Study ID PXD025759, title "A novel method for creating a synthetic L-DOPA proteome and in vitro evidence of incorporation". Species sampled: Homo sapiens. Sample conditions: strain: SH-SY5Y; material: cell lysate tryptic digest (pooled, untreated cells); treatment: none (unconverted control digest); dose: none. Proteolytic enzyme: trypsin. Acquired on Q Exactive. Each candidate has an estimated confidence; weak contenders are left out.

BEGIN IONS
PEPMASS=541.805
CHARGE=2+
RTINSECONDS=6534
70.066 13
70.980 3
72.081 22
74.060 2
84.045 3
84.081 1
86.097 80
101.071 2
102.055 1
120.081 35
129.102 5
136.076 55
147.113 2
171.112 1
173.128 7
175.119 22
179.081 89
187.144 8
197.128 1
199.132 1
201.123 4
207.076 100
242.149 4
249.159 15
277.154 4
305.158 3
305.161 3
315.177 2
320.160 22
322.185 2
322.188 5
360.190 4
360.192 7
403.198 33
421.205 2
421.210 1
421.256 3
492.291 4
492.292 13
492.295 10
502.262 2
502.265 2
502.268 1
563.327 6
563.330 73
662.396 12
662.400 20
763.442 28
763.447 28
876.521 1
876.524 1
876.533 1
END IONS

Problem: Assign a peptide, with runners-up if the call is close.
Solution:
  [+43.0058]-YLTVAAVFR: highly likely

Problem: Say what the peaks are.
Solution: b1 (207.076), a1 (179.081), immonium L/I (86.097), y5 (563.330), immonium Y (136.076), immonium F (120.081), b3-18 (403.198), y7 (763.447), y1 (175.119), immonium V (72.081), b2 (320.160), y6 (662.400), y4 (492.292), int(TV-28) (173.128), y2 (322.188), int(VAA) (242.149), int(TV) (201.123), y3 (421.256), y2-17 (305.161), immonium T (74.060), b4-18 (502.265), int(VA) (171.112), b3 (421.210), y8 (876.533)

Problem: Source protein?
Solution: Tubulin beta-4A chain (TUBB4A, P04350), residues 310 to 318; number of other genes with the same peptide: 2.

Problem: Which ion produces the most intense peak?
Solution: At m/z 207.076 the ion is b1, which denotes the first residue (Y), charge 1+.

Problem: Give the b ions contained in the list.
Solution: b1, b2 and b3.

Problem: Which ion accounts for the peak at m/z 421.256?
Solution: What appears at m/z 421.256 is y3, namely the last 3 residues (VFR), charge 1+.